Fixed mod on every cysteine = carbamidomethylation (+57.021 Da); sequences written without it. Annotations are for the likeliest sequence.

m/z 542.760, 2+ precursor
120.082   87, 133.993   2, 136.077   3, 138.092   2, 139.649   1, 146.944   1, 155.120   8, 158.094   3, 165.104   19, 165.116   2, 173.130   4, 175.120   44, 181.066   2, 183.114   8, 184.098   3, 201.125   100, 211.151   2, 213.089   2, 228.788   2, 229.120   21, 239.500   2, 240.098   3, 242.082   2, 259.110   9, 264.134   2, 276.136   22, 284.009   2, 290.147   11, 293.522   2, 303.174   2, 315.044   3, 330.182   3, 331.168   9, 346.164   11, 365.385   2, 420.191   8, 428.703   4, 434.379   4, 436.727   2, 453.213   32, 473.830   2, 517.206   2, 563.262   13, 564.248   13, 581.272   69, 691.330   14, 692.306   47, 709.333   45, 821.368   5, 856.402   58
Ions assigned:
120.082,immonium F
136.077,immonium Y
158.094,y1-NH3+
175.120,y1+
201.125,a2+
229.120,b2+
276.136,int. FQ
290.147,y2+
346.164,y5-H2O++
420.191,y6-NH3++
428.703,y6++
453.213,y3+
563.262,y4-H2O+
564.248,y4-NH3+
581.272,y4+
692.306,y5-NH3+
709.333,y5+
856.402,y6+
Proposed peptide: N[+0.9840]LFQQYDR - 99%
Modifications: deamidation on N1
Formula: C48H69N13O16
Monoisotopic mass: 1083.4985 Da
Matched intensity: 82%
Bonds covered: 6 of 7
Source protein: Peflin (PEF1, Q9UBV8)
Residues: 188-195
Species: Homo sapiens

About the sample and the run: The analysed material came from Homo sapiens. enzyme=trypsin. Spectra were acquired by HCD fragmentation.